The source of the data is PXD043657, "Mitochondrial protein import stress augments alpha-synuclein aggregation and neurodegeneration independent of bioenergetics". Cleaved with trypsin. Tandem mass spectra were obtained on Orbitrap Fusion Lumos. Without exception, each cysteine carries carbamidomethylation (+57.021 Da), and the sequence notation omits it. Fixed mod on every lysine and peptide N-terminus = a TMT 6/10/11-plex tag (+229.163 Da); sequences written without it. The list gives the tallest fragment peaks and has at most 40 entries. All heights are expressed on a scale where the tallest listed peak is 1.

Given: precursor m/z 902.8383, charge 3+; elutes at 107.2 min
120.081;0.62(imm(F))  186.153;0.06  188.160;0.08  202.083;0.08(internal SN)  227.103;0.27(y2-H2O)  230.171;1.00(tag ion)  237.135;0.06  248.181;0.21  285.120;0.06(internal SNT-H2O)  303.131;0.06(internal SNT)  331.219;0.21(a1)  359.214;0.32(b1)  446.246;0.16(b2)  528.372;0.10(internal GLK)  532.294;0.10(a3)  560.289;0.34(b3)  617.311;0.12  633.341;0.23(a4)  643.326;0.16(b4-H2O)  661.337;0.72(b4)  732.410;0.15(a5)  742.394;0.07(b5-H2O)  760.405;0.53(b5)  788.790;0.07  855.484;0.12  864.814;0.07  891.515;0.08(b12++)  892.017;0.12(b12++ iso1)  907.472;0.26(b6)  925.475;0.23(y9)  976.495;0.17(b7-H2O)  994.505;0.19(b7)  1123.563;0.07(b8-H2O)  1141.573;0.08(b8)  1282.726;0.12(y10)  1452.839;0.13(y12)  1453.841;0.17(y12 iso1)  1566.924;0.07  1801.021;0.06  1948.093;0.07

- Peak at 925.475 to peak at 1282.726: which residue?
  Measured gap 357.251 versus residue mass 357.258: a match to lysine (K) with a TMT 6/10/11-plex tag.

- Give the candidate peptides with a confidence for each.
  ESNTVFSFLGLKPRPASTAEP [0.99]

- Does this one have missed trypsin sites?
  The peptide contains none.